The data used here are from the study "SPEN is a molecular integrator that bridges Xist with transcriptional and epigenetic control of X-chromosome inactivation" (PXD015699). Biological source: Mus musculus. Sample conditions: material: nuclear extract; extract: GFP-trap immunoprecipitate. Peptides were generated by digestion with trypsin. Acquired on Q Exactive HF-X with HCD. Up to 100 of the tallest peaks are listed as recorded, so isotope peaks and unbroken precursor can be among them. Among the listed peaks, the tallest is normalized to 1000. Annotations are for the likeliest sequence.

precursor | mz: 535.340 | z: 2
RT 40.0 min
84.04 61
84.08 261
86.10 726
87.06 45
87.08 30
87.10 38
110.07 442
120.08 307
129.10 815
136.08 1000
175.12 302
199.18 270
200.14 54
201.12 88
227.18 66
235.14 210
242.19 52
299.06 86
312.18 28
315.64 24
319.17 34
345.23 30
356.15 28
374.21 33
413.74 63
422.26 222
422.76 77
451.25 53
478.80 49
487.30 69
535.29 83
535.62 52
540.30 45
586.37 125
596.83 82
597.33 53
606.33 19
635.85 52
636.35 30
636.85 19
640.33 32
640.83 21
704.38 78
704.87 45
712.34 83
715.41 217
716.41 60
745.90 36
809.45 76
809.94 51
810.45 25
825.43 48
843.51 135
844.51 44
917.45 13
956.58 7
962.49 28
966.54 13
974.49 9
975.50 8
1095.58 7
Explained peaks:
ion	m/z
y1 +R	175.12
y3 +QA	374.21
y4 +L	487.30
y5 +V	586.37
y6 +E	715.41
y7 +K	843.51
y7++	422.26
y8++ +L	478.80
b2 +LL	227.18
y7-NH3++	413.74
a2	199.18
E-H2O immonium	84.04
K-NH3 immonium	84.08
L/I immonium	86.10
L/I immonium 13C	87.10
y7++ 13C	422.76
y6 13C	716.41
y7 13C	844.51
Putative IDs:
  LLKEVLQAR, probability 99%
Mods: none; Calculated mass: 1068.6655 Da; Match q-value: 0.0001; From protein: Leukocyte receptor cluster member 8 homolog (Leng8, Q8CBY3); Species: Mus musculus; Neutral mass: 1068.665 Da; Order not shown by the fragments: Q7-A8